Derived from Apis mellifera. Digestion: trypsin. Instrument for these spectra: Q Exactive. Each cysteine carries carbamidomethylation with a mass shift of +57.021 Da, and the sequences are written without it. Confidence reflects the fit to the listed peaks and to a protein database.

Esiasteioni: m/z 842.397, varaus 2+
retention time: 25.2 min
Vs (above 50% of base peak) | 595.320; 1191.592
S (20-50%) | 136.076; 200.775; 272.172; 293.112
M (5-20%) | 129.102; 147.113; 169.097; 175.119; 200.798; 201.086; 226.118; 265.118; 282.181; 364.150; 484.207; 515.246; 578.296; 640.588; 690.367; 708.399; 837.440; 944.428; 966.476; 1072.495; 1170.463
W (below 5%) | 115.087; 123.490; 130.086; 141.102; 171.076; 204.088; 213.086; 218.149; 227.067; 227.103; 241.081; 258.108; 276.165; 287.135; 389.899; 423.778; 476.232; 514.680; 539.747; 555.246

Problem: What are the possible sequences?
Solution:
  YEAEPQEELPPEPR | 0.99

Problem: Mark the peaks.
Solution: immonium Y (136.076); y1 (175.119); internal EA (201.086); internal PQ (226.118); internal EP (227.103); internal QE (258.108); a2 (265.118); y2 (272.172); b2 (293.112); b3 (364.150); y5-NH3 (578.296); y5 (595.320); y6 (708.399); y7 (837.440); y8 (966.476); y10 (1191.592)

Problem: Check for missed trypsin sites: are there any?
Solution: Zero.

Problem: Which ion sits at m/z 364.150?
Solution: m/z 364.150 is labelled b3, which refers to the first 3 residues (YEA), charge 1+.